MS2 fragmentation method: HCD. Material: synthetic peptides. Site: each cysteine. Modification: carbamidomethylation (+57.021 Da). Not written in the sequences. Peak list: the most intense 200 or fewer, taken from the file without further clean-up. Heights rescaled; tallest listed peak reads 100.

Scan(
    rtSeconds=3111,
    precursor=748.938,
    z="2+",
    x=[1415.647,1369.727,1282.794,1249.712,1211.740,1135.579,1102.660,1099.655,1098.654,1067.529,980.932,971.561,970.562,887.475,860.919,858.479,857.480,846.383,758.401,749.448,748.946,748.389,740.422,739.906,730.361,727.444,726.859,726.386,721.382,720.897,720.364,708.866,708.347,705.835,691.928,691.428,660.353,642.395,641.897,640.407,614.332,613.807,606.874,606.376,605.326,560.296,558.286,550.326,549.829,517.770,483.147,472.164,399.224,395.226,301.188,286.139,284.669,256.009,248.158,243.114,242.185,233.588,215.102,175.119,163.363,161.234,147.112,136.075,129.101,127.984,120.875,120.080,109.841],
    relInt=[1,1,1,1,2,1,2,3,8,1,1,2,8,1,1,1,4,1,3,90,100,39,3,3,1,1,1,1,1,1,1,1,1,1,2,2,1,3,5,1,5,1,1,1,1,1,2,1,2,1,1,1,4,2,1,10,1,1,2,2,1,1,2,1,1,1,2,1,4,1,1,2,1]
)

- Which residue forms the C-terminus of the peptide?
  That is lysine (K).

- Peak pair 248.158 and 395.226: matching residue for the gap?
  Between the peaks lies a gap of 147.068, matching phenylalanine (F), for which the residue mass is 147.068.

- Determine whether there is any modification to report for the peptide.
  Modifications to report: none.

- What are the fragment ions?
  147.11 y1, 248.16 y2, 395.23 y3, 558.29 y4, 758.40 y6, 857.48 y7, 970.56 y8, 1098.65 y9, 549.83 y9^2, 1211.74 y10, 606.38 y10^2, 1282.79 y11, 641.90 y11^2, 691.43 y12^2, 215.10 b2, 286.14 b3, 399.22 b4, 640.41 b6, 1102.66 b10, 1249.71 b11, 129.10 y1-18, 740.42 parent-17^2, 242.19 int. IK, 120.08 imm F, 136.08 imm Y, 550.33 y9^2 13C, 606.87 y10^2 13C, 642.40 y11^2 13C, 691.93 y12^2 13C, 858.48 y7 13C, 971.56 y8 13C, 1099.66 y9 13C

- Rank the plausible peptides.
  DVAIKLVSLYFTK - 99%

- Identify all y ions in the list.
  y1, y2, y3, y4, y6, y7, y8, y9, y10, y11 and y12.

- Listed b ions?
  b2, b3, b4, b6, b10 and b11.

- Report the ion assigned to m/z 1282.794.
  m/z 1282.794 is labelled y11, which refers to the last 11 residues (AIKLVSLYFTK), charge 1+.